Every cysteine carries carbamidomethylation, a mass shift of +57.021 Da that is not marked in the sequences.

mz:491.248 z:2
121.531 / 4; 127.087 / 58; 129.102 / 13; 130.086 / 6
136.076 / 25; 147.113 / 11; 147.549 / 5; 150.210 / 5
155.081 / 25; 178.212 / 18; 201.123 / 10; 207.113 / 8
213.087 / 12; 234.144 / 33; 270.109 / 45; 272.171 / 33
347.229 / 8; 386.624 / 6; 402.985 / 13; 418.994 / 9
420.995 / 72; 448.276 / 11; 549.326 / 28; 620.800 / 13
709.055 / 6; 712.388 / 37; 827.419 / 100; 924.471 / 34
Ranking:
1. GPDYTTISK	99%
Calculated mass: 980.4815 Da
Matched intensity: 70%
Source protein: YLP motif-containing protein 1 (LOC113495584, A0A7E5VPE4)
Organism: Trichoplusia ni
Neutral mass: 980.481 Da
Peak identities:
127.087 → a2
129.102 → y1-18
130.086 → y1-17
136.076 → Y immonium
147.113 → y1
155.081 → b2
201.123 → int(IS)
213.087 → int(PD)
234.144 → y2
270.109 → b3
347.229 → y3
448.276 → y4
549.326 → y5
712.388 → y6
827.419 → y7
924.471 → y8

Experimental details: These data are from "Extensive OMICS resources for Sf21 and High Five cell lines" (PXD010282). Species in the dataset: Spodoptera frugiperda and Trichoplusia ni. Experimental condition: strain: High Five; material: cells; extract: tryptic peptides, high pH reversed-phase prefractionated; method: MaxQuant Andromeda peak list, HCD FTMS. For digestion, trypsin was used. Multiply charged fragments may be listed at their singly charged m/z, since the data were charge-deconvoluted.